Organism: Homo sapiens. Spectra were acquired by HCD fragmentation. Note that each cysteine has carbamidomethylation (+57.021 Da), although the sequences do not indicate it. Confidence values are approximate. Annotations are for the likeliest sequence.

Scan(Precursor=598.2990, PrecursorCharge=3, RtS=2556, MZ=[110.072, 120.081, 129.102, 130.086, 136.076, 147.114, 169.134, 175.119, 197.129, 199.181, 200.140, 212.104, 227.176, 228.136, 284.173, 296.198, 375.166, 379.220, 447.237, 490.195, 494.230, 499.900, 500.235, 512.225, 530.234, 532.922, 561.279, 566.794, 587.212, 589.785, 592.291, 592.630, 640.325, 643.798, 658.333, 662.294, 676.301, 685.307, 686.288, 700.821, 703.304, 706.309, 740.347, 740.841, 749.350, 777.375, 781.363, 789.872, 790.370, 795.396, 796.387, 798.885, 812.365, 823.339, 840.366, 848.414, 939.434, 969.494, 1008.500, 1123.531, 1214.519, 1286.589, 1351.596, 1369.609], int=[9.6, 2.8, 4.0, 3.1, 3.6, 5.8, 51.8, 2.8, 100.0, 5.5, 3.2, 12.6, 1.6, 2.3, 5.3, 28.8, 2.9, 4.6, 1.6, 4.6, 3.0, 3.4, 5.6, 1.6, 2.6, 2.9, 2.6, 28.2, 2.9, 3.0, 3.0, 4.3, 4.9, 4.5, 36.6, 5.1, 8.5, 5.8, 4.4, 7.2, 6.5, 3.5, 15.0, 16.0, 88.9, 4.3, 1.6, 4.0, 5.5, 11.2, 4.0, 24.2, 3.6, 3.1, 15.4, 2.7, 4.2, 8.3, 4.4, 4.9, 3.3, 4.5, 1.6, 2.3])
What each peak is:
m/z 147.114: y1
m/z 284.173: y2
m/z 447.237: y3
m/z 561.279: y4
m/z 658.333: y5
m/z 795.396: y6
m/z 1008.500: y8
m/z 1123.531: y9
m/z 1286.589: y10
m/z 643.798: y10 2+
m/z 700.821: y11 2+
m/z 749.350: y12 2+
m/z 499.900: y12 3+
m/z 798.885: y13 2+
m/z 532.922: y13 3+
m/z 848.414: y14 2+
m/z 197.129: b2
m/z 296.198: b3
m/z 129.102: y1-H2O
m/z 130.086: y1-NH3
m/z 740.347: y12-H2O 2+
m/z 740.841: y12-NH3 2+
m/z 789.872: y13-H2O 2+
m/z 790.370: y13-NH3 2+
m/z 169.134: a2
m/z 592.291: prec-H2O 3+
m/z 592.630: prec-NH3 3+
m/z 212.104: internal-PN
m/z 375.166: internal-PNY
m/z 490.195: internal-PNYD
m/z 512.225: internal-HPNY
m/z 703.304: internal-PNYDNV
m/z 110.072: imm. H
m/z 136.076: imm. Y
m/z 500.235: y12 3+ iso1
Candidate sequences:
1) PVVPNYDNVHPNYHK | firm, 99%
Modifications: none
Formula: C82H117N23O23
Theoretical neutral mass: 1791.8693 Da
Matched intensity: 77%
Cleavages seen: 13 of 14
Species: Homo sapiens
Neutral mass: 1791.875 Da
Order taken from the database: N8-V9